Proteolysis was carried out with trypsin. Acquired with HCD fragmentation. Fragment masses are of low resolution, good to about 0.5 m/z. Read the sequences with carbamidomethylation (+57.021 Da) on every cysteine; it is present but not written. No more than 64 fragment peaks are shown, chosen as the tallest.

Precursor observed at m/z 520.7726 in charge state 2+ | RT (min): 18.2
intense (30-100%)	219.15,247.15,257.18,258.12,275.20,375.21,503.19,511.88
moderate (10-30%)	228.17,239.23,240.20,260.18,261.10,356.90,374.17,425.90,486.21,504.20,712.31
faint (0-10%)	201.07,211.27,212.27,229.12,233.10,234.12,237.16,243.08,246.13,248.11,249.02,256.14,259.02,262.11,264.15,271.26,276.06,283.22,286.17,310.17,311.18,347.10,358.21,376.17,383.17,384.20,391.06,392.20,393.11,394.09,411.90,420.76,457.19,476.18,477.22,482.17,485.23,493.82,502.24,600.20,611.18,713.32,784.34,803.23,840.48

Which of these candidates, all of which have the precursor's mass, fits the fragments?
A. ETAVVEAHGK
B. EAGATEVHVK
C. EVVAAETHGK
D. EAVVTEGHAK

Option B. Matched b and y ions by option: 2 for A, 11 for B, 4 for C and 5 for D.

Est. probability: 99%
Peak identities:
246.13	y2
383.17	y3
482.17	y4
712.31	y6
356.90	y6++
840.48	y8
201.07	b2
258.12	b3
228.17	y2-H2O
240.20	b3-H2O
411.90	y8-H2O++ or b5-H2O
511.88	prec-H2O++
713.32	y6 isotope